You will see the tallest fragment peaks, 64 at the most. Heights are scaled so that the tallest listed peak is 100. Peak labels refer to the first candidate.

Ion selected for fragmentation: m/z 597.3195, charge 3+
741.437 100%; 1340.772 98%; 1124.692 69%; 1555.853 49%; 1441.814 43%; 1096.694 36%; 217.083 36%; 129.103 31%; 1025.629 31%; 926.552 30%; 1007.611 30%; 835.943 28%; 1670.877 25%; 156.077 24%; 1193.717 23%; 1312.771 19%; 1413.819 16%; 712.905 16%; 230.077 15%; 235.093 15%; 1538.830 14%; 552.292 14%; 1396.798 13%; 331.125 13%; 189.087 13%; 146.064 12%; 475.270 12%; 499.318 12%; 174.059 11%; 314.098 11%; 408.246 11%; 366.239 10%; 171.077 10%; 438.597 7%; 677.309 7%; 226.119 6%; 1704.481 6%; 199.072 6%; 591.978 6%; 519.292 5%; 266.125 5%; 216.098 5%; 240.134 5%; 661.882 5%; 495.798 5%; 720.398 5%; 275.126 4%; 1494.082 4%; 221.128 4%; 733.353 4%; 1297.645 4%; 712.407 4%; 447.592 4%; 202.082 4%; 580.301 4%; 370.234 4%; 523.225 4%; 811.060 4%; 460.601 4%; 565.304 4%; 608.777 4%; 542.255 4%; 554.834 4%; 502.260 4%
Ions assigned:
235.093  y2 +DT
741.437  b6
926.552  b8 +GK
1025.629  b9 +V
1124.692  b10 +V
1340.772  b12 +SE
1441.814  b13 +T
1555.853  b14 +N
1670.877  b15 +D
835.943  b15 2+
217.083  y2-H2O
331.125  y3-H2O
1007.611  b9-H2O
1193.717  b11-H2O
661.882  b12-H2O 2+
712.407  b13-H2O 2+
712.905  b13-NH3 2+
1538.830  b14-NH3
1096.694  a10
1312.771  a12
1413.819  a13
202.082  int ND-CO
216.098  int TN
230.077  int ND
Candidate: TRRIVDGKVVSETNDT - confident, 99%
Modified residues: none; Elemental formula: C73H128N24O28; Theoretical neutral mass: 1788.9330 Da; Precursor error: +2.1 ppm; Intensity explained: 70%; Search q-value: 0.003; Source protein: Keratin, type I cytoskeletal 18 (KRT18, P05783); Location: 410-425; Precursor neutral mass: 1788.937 Da

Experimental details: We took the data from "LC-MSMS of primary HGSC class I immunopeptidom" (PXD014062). Organism(s): Homo sapiens. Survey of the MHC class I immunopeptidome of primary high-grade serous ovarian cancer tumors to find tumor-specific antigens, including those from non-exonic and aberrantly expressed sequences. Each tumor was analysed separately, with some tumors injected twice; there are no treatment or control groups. Sample conditions: material: ovarian tumor tissue; clinical group: high-grade serous ovarian carcinoma; extract: MHC class I immunoprecipitated peptides (W6/32). These are peptides measured without any protease digest. MS used: Q Exactive HF.